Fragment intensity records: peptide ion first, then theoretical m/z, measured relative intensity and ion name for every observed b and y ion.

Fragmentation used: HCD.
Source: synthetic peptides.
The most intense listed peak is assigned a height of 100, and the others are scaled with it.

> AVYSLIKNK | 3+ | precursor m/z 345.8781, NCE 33
147.113 92 y1
171.113 31 b2
261.156 100 y2
308.213 7 y5++
334.176 8 b3
351.729 11 y6++
389.251 78 y3
433.261 4 y7++
502.335 52 y4
615.419 34 y5
702.451 57 y6
865.514 4 y7

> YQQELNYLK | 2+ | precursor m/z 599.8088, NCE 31
147.113 29 y1
260.197 21 y2
292.129 88 b2
325.697 1 y5++
420.188 10 b3
423.260 25 y3
454.248 2 y7++
518.277 4 y8++
537.303 33 y4
549.230 5 b4
650.387 34 y5
662.314 2 b5
776.357 3 b6
779.430 43 y6
907.488 100 y7
939.421 2 b7
1035.547 8 y8
1052.505 8 b8

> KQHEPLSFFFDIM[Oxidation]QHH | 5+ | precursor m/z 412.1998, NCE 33
156.077 100 y1
257.161 1 b2
262.135 3 b4++
284.618 3 y4++
293.136 11 y2
310.661 9 b5++
341.160 12 y5++
364.164 2 y8+++
367.203 9 b6++
394.220 5 b3
398.674 15 y6++
410.719 22 b7++
421.194 5 y3
472.208 11 y7++
484.253 15 b8++
523.262 11 b4
545.742 1 y8++
557.788 2 b9++
568.230 18 y4
620.315 2 b5
681.314 8 y5
796.341 8 y6
820.431 6 b7
967.500 1 b8

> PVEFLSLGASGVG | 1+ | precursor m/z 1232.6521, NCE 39
197.128 68 b2
319.161 2 y4
326.171 100 b3
390.198 4 y5
473.239 39 b4
586.324 3 b5
673.356 3 b6

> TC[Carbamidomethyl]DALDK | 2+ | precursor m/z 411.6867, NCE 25
147.113 28 y1
262.086 25 b2
262.140 18 y2
361.163 24 y6++
375.224 7 y3
377.113 3 b3
446.261 17 y4
448.150 5 b4
561.288 100 y5
721.319 53 y6

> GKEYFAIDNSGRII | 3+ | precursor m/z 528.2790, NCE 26
132.102 20 y1
186.124 7 b2
245.186 2 y2
273.174 2 y5++
315.166 4 b3
330.195 8 y6++
348.671 9 b6++
387.709 5 y7++
401.287 3 y3
405.213 7 b7++
444.251 6 y8++
458.309 41 y4
478.230 10 b4
545.341 43 y5
553.304 3 y10++
563.264 4 b10++
625.298 14 b5
659.383 45 y6
669.826 6 b12++
696.335 100 b6
774.410 56 y7
809.419 17 b7
887.495 2 y8
924.446 10 b8

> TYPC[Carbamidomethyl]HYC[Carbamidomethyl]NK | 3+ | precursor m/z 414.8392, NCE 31
147.113 25 y1
261.156 34 y2
265.118 17 b2
361.158 32 y5++
421.186 59 y3
441.173 48 y6++
489.700 100 y7++
571.231 5 y8++
584.250 78 y4
721.309 81 y5
881.339 51 y6

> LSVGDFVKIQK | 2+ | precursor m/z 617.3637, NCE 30
147.113 63 y1
201.123 85 b2
275.171 16 y2
300.192 5 b3
357.213 8 b4
388.255 19 y3
439.261 7 y7++
467.771 39 y8++
472.240 13 b5
516.350 28 y4
517.306 93 y9++
560.822 100 y10++
615.419 14 y5
718.377 11 b7
762.487 31 y6
877.514 18 y7
934.536 85 y8
959.556 15 b9
1033.604 30 y9
1087.615 9 b10
1120.636 15 y10

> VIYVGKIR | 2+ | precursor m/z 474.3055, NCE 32
175.119 8 y1
213.160 34 b2
237.163 1 y4++
286.698 4 y5++
288.203 2 y2
368.229 27 y6++
376.223 10 b3
416.298 3 y3
424.771 12 y7++
473.319 52 y4
475.292 1 b4
532.313 1 b5
572.388 37 y5
660.408 1 b6
735.451 100 y6
848.535 6 y7

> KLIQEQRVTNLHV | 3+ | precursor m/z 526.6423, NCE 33
118.086 10 y1
242.186 13 b2
255.145 78 y2
292.164 1 y5++
355.270 8 b3
368.229 6 y3
448.769 3 b7++
482.272 6 y4
483.778 22 y8++
498.303 2 b8++
548.299 9 y9++
548.827 8 b9++
583.320 7 y5
605.849 63 b10++
612.328 42 y10++
662.391 64 b11++
668.870 100 y11++
682.388 3 y6
725.412 73 y12++
730.920 8 b12++
740.430 3 b6
966.548 2 y8
1095.591 3 y9
1210.690 3 b10
1223.649 2 y10

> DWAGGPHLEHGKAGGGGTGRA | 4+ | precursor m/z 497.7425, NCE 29
302.114 17 b2
373.151 2 b3
416.225 1 y10++
444.736 5 y11++
461.247 1 y5
501.259 4 y16+++
513.265 3 y12++
518.268 2 y6
520.266 5 y17+++
539.273 43 y18+++
562.952 100 y19+++
575.290 3 y7
577.787 3 y13++
632.311 7 y8
634.329 4 y14++
703.348 10 y9
808.406 1 y18++

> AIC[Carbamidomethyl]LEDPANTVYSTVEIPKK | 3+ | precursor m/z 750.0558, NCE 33
147.113 7 y1
185.128 20 b2
275.208 7 y2
345.159 43 b3
372.261 100 y3
458.243 4 b4
485.345 18 y4
532.803 4 y9++
587.286 4 b5
614.387 16 y5
689.882 1 y12++
702.313 7 b6
713.456 9 y6
773.927 23 y14++
799.365 3 b7
814.503 14 y7
831.441 5 y15++
870.403 4 b8
895.962 3 y16++
901.535 37 y8
952.504 1 y17++
984.445 5 b9
1032.520 4 y18++
1064.599 70 y9
1085.493 4 b10
1163.667 15 y10
1264.715 8 y11
1378.758 8 y12
1449.795 2 y13
1546.848 5 y14
1661.875 1 y15

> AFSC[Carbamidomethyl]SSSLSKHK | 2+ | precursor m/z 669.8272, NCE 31
147.113 58 y1
219.113 40 b2
284.172 100 y2
306.145 12 b3
412.267 27 y3
499.299 69 y4
517.258 18 y9++
560.774 68 y10++
634.309 35 y11++
699.415 16 y6
786.447 17 y7
840.356 13 b8
873.479 21 y8
1033.510 29 y9
1120.542 57 y10
1192.542 16 b11